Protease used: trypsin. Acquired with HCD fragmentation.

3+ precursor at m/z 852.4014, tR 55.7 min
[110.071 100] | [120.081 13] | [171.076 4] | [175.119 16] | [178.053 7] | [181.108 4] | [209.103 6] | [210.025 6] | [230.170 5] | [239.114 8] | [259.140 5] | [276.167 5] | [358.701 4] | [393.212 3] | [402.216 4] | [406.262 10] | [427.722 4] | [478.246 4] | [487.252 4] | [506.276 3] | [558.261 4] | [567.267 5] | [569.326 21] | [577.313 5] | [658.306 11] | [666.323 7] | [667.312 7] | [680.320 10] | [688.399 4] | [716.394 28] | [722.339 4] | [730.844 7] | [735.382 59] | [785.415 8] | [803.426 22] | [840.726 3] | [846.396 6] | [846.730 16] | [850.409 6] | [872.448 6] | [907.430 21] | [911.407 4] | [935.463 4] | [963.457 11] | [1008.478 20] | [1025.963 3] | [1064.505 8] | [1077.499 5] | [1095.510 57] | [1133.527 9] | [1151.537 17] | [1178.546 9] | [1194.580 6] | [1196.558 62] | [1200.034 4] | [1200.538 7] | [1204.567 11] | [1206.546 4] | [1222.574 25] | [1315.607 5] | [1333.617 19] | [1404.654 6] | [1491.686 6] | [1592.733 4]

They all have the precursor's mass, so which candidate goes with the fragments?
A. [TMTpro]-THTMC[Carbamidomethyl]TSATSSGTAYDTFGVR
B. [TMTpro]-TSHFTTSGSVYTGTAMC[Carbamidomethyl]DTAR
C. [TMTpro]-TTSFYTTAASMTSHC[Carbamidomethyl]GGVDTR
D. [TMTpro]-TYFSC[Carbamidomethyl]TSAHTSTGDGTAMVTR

Chosen: D ([TMTpro]-TYFSC[Carbamidomethyl]TSAHTSTGDGTAMVTR).

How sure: almost certain
Peak labels: 110.071 immonium H, 120.081 immonium F, 175.119 y1, 181.108 internal AH-28, 209.103 internal AH, 239.114 internal HT, 259.140 y2-17, 276.167 y2, 406.262 b1, 506.276 y4, 569.326 b2, 577.313 y5, 658.306 y13-18^2, 667.312 y13^2, 680.320 b9^2, 688.399 a3, 716.394 b3, 730.844 b10^2, 735.382 y7, 785.415 b4-18, 803.426 b4, 846.396 precursor-18^3, 846.730 precursor-17^3, 850.409 y8, 907.430 y9, 935.463 a5, 963.457 b5, 1008.478 y10, 1064.505 b6, 1077.499 y11-18, 1095.510 y11, 1133.527 b7-18, 1151.537 b7, 1178.546 y12-18, 1194.580 a8, 1196.558 y12, 1204.567 b8-18, 1222.574 b8, 1315.607 y13-18, 1333.617 y13, 1404.654 y14, 1491.686 y15, 1592.733 y16